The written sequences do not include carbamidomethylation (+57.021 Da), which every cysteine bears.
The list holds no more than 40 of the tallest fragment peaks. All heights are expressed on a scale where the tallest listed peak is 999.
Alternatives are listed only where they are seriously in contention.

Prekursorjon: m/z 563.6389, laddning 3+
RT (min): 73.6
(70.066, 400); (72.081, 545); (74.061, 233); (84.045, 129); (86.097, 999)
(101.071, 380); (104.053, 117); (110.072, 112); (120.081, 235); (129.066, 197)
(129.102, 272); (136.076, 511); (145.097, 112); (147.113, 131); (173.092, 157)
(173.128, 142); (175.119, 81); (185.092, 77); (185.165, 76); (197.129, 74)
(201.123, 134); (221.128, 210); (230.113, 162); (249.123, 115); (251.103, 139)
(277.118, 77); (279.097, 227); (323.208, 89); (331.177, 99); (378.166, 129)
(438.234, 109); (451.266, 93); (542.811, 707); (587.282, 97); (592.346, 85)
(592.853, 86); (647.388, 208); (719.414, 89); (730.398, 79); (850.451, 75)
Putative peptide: GATFEVPPKDPVLYR, probability 99%
Modifications: none
Mass error: +0.9 ppm
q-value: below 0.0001
Source protein: Cyanate hydratase (cyn1, J9VK01)
Residues: 104-118
Organism: Cryptococcus neoformans
Precursor neutral mass: 1687.895 Da
Residues whose order the peaks leave open: G1-A2, F4-E5, P7-D10, P11-V12, L13-Y14
Ion assignments:
ion	m/z
y(1)	175.119
y(3)	451.266
y(5)	647.388
y(9)++	542.811
y(10)++	592.346
y(12)++	730.398
b(2)	129.066
b(3)	230.113
b(6)-H2O	587.282
a(2)	101.071
AT-CO internal	145.097
AT internal	173.092
VP internal	197.129
TF-CO internal	221.128
TF internal	249.123
FE internal	277.118
PPK internal	323.208
TFE internal	378.166
PPKD internal	438.234
P immonium	70.066
V immonium	72.081
T immonium	74.061
E-H2O immonium	84.045
L/I immonium	86.097
F immonium	120.081
Y immonium	136.076
y(10)++ isotope	592.853

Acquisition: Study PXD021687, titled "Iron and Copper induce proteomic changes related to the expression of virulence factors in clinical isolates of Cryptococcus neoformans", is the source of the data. The biological material was derived from Cryptococcus neoformans VNI. Conditions of this sample: strain: clinical isolate 2807 (VNI); material: cytoplasmic protein extract of yeast cells; medium: minimal medium. Proteolytic enzyme: trypsin. Acquisition instrument: Q Exactive HF.